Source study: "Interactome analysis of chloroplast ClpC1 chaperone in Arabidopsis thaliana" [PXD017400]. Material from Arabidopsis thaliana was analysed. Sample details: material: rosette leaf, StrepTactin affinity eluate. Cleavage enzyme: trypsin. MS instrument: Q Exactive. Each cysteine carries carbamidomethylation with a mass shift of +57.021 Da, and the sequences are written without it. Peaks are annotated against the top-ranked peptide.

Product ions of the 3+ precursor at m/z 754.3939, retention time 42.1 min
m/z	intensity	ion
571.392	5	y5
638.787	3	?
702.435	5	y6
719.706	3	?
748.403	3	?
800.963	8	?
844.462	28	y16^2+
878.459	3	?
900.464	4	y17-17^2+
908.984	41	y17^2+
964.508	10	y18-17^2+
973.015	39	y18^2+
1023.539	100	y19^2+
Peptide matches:
- SQTQESAIRGAESDVMGLLLR (probable)
Mods: none
Mass error: +5.2 ppm
Share of listed intensity explained: 92%
Bond coverage: 6 of 20
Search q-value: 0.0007
Cleavage: one end was not made by the enzyme